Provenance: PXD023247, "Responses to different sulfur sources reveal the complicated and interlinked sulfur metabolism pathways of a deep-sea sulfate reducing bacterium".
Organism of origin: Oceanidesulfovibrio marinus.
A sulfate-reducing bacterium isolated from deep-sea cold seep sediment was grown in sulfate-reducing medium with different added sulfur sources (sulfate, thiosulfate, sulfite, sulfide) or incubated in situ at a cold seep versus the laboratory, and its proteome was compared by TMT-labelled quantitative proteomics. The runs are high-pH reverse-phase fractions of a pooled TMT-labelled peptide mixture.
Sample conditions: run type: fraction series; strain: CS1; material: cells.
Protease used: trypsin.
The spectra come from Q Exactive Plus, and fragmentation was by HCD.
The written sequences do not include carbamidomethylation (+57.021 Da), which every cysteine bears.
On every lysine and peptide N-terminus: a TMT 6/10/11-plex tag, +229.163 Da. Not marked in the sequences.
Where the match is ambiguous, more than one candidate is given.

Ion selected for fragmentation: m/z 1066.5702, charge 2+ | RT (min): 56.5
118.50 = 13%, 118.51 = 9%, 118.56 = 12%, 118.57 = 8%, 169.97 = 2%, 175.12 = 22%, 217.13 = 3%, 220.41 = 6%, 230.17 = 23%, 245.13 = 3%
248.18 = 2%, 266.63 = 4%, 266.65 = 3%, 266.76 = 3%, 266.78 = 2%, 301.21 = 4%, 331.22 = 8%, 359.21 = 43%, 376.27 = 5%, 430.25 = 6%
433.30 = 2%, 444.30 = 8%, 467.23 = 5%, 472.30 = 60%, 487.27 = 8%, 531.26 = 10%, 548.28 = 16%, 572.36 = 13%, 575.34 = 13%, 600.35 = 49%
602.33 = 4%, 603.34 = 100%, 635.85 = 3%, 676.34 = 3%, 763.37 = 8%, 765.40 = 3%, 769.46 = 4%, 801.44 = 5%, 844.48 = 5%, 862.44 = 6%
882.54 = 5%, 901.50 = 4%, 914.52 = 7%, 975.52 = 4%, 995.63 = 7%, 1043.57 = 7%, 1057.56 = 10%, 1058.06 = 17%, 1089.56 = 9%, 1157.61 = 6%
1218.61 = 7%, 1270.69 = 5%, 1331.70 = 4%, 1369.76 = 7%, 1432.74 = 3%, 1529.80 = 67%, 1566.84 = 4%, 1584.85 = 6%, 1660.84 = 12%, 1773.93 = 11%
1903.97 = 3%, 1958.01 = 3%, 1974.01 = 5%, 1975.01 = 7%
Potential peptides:
  ELMPTLENIVSQPFER	99%
Modified residues: only the fixed ones | Calculated mass: 2131.1186 Da | Mass error: +3.4 ppm | Share of listed intensity explained: 72% | Bonds covered: 13 of 15 | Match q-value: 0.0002 | Residues the ladder does not order: P13-E15
Peak annotations:
118.50 = 13% (n/a), 118.51 = 9% (n/a), 118.56 = 12% (n/a), 118.57 = 8% (n/a), 169.97 = 2% (n/a), 175.12 = 22% (y1), 217.13 = 3% (internal PF-CO), 220.41 = 6% (n/a), 230.17 = 23% (intact tag), 245.13 = 3% (internal PF)
248.18 = 2% (n/a), 266.63 = 4% (n/a), 266.65 = 3% (n/a), 266.76 = 3% (n/a), 266.78 = 2% (n/a), 301.21 = 4% (n/a), 331.22 = 8% (a1), 359.21 = 43% (b1), 376.27 = 5% (n/a), 430.25 = 6% (n/a)
433.30 = 2% (n/a), 444.30 = 8% (a2), 467.23 = 5% (n/a), 472.30 = 60% (b2), 487.27 = 8% (n/a), 531.26 = 10% (y4-NH3), 548.28 = 16% (y4), 572.36 = 13% (n/a), 575.34 = 13% (a3), 600.35 = 49% (n/a)
602.33 = 4% (n/a), 603.34 = 100% (b3), 635.85 = 3% (n/a), 676.34 = 3% (y5), 763.37 = 8% (y6), 765.40 = 3% (y13²⁺), 769.46 = 4% (n/a), 801.44 = 5% (b5), 844.48 = 5% (n/a), 862.44 = 6% (y7)
882.54 = 5% (n/a), 901.50 = 4% (n/a), 914.52 = 7% (b6), 975.52 = 4% (y8), 995.63 = 7% (n/a), 1043.57 = 7% (b7), 1057.56 = 10% (prec-H2O²⁺), 1058.06 = 17% (prec-NH3²⁺), 1089.56 = 9% (y9), 1157.61 = 6% (b8)
1218.61 = 7% (y10), 1270.69 = 5% (b9), 1331.70 = 4% (y11), 1369.76 = 7% (b10), 1432.74 = 3% (y12), 1529.80 = 67% (y13), 1566.84 = 4% (b12-H2O), 1584.85 = 6% (b12), 1660.84 = 12% (y14), 1773.93 = 11% (y15)
1903.97 = 3% (n/a), 1958.01 = 3% (b15), 1974.01 = 5% (n/a), 1975.01 = 7% (n/a)